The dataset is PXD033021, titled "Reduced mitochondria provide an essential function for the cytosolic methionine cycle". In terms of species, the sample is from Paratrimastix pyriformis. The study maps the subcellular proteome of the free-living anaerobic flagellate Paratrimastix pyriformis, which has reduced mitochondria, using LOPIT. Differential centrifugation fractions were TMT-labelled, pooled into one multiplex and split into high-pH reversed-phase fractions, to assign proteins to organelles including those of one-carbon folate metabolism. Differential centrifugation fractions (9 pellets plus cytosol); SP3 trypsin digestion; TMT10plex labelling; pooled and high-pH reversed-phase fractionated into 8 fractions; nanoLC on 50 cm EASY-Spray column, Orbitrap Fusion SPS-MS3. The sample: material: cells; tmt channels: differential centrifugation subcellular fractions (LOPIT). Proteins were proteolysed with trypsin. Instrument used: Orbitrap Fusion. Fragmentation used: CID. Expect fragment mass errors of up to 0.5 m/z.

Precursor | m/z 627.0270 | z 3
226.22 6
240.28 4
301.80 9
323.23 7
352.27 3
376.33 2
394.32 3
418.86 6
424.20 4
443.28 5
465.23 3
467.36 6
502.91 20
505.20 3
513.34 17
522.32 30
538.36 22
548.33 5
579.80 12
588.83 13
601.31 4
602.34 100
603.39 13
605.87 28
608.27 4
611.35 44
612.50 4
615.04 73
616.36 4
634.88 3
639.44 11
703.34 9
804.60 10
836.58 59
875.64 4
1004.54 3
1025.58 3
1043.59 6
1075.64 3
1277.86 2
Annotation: y1 +K(tmt) at 376.33, y2 +E at 505.20, y3 +P at 602.34, y3++ at 301.80, y4 +T at 703.34, y4++ at 352.27, y5 +T at 804.60, y6 +A at 875.64, y8 +PA at 1043.59, y10++ +PQ at 634.88, b3 +(tmt)-AAA at 443.28, b5 +PA at 611.35, b7 +PQ at 836.58, b7++ at 418.86, b8++ +P at 467.36, b9 +A at 1004.54, b9++ at 502.91, b10 +A at 1075.64, b10++ at 538.36, b11++ +T at 588.83, b12 +T at 1277.86, b12++ at 639.44, y8-H2O at 1025.58, y8-H2O++ at 513.34, b11-H2O++ at 579.80, y8++ or b4-H2O at 522.32, y3 isotope at 603.39, b5 isotope at 612.50
Potential peptides:
* (tmt)-AAAPAPQPAATTPEK(tmt): 99%
Formula: C78[13C]8H141N19[15N]2O25 | Calculated mass: 1878.0617 Da | Precursor mass error: -1.3 ppm | Share of listed intensity explained: 74% | Cleavages seen: 10 of 14 | Protein match: Nucleolar GTP-binding protein 2 (PAPYR_4925, A0ABQ8UL22) | Species: Paratrimastix pyriformis | Measured neutral mass: 1878.059 Da | Stretches of unproven order: A1-A3, P4-A5, P6-Q7